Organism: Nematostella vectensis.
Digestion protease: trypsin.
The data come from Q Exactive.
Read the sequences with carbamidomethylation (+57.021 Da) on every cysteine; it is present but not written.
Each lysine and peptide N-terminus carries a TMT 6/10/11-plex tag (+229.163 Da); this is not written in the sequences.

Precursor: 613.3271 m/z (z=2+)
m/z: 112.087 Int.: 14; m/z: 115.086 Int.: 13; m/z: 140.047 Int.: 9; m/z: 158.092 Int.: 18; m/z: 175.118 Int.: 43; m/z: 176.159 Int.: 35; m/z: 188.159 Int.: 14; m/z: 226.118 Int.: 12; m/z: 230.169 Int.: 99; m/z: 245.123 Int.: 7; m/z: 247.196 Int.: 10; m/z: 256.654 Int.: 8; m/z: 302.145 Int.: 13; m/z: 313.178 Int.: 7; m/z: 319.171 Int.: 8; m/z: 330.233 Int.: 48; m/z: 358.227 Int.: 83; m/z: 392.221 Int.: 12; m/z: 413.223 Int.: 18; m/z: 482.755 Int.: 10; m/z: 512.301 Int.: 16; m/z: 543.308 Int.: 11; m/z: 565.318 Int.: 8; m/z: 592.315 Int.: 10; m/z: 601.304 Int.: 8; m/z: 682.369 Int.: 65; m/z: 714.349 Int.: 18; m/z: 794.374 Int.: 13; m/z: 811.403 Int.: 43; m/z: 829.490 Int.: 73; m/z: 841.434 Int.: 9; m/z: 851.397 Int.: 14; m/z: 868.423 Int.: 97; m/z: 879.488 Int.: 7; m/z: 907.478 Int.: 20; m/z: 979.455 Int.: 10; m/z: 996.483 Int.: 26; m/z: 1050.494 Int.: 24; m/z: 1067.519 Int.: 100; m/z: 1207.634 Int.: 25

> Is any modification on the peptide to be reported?
Yes, it is modified: oxidation on P4.

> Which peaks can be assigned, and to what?
175.12 is y_1+, 319.17 is y_3+, 601.30 is y_6+, 714.35 is y_7+, 811.40 is y_8+, 868.42 is y_9+, 358.23 is b_1+, 512.30 is b_3+, 682.37 is b_5+, 907.48 is b_7+, 158.09 is y_1-NH3+, 245.12 is y_2-NH3+, 302.15 is y_3-NH3+, 794.37 is y_8-NH3+, 851.40 is y_9-NH3+, 330.23 is a_1+, 879.49 is a_7+, 226.12 is internal PQ, 112.09 is immonium R-NH3, 230.17 is cleaved tag

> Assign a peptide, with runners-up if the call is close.
QGPP(ox)GPQGSR
How sure: high

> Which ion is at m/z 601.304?
At m/z 601.304: y_6+, corresponding to the last 6 residues (GPQGSR), charge 1+.

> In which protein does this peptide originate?
Fibrillar collagen NC1 domain-containing protein (NEMVEDRAFT_v1g80945, A7RG67), residues 101 to 110.

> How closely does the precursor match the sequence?
m/z (calc) = 613.3280; error = -1.4 ppm.

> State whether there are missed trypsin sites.
No site was missed.